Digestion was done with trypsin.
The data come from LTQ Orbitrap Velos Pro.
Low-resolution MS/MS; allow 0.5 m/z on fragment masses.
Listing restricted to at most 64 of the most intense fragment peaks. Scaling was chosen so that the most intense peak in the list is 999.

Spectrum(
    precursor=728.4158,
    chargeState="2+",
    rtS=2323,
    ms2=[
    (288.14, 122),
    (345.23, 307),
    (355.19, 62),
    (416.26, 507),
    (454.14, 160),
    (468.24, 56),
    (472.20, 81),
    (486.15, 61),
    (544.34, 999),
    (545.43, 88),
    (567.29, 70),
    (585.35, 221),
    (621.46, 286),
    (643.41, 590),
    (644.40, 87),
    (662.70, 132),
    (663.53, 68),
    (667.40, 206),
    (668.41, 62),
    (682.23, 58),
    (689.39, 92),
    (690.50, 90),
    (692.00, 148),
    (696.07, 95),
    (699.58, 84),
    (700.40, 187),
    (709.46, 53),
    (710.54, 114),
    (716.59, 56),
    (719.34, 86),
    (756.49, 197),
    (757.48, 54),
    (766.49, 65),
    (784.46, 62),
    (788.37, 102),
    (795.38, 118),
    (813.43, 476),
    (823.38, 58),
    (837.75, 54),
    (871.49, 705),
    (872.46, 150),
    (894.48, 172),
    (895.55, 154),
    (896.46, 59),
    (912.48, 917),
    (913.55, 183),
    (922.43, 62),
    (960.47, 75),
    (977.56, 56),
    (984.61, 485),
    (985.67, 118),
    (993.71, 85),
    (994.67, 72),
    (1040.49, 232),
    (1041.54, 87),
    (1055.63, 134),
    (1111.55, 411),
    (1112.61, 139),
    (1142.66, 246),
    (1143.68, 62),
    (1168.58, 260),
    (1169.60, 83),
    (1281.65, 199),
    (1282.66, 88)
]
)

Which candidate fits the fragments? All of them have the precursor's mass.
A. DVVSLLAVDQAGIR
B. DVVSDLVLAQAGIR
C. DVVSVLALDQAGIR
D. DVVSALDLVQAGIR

It is D, DVVSALDLVQAGIR. For the b and y ions, the match counts are 13 for A, 12 for B, 12 for C and 20 for D.

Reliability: 0.99
Fragment ions: 288.14: y2 | 345.23: y3 | 416.26: y4 | 544.34: y5 | 643.41: y6 | 756.49: y7 | 871.49: y8 | 984.61: y9 | 1055.63: y10 | 1142.66: y11 | 621.46: y12++ | 472.20: b5 | 585.35: b6 | 700.40: b7 | 813.43: b8 | 912.48: b9 | 1040.49: b10 | 1111.55: b11 | 1168.58: b12 | 1281.65: b13 | 454.14: b5-H2O | 567.29: b6-H2O | 682.23: b7-H2O | 795.38: b8-H2O | 894.48: b9-H2O | 719.34: prec-H2O++ | 545.43: y5 M+1 | 644.40: y6 M+1 | 757.48: y7 M+1 | 872.46: y8 M+1 | 913.55: b9 M+1 | 985.67: y9 M+1 | 1041.54: b10 M+1 | 1112.61: b11 M+1 | 1143.68: y11 M+1 | 1169.60: b12 M+1 | 1282.66: b13 M+1